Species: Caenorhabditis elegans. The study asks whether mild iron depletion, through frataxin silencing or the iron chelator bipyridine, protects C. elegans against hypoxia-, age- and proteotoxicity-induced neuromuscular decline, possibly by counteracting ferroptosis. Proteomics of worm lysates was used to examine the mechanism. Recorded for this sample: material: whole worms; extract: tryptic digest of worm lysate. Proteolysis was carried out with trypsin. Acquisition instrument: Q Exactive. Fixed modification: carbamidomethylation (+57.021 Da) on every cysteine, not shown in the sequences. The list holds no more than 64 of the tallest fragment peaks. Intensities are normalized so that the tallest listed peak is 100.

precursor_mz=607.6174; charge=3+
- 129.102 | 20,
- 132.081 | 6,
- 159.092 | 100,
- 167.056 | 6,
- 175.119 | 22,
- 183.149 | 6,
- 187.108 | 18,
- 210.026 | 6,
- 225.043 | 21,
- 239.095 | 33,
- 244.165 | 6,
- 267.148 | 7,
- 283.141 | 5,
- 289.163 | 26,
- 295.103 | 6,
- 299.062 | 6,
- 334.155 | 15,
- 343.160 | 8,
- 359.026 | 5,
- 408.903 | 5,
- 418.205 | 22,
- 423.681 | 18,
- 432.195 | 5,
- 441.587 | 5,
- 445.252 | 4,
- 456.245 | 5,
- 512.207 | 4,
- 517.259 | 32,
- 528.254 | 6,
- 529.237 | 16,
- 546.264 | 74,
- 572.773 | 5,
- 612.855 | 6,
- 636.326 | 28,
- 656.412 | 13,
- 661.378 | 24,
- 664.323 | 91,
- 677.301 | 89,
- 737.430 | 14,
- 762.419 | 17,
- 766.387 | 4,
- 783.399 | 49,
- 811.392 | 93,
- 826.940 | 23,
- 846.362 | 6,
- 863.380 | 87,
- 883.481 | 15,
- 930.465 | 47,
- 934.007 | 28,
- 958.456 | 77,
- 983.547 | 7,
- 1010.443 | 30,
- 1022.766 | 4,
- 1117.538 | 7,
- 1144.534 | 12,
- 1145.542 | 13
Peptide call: RAMSAFFFWMQENR 99%
Modified residues: none; Error: +0.9 ppm; Explained intensity: 74%; Bond coverage: 9 of 13; Source protein: HMG box domain-containing protein (hmg-1.1, G5EFV4); Residues: 30-43; Order not shown by the fragments: R1-A5
Labelled peaks:
175.119 y1
289.163 y2
418.205 y3
546.264 y4
677.301 y5
863.380 y6
432.195 y6++
1010.443 y7
517.259 b5
664.323 b6
811.392 b7
958.456 b8
1144.534 b9
572.773 b9++
528.254 y4-H2O
529.237 y4-NH3
846.362 y6-NH3
423.681 y6-NH3++
636.326 a6
783.399 a7
930.465 a8
334.155 internal-FW
159.092 imm W
1145.542 b9 isotope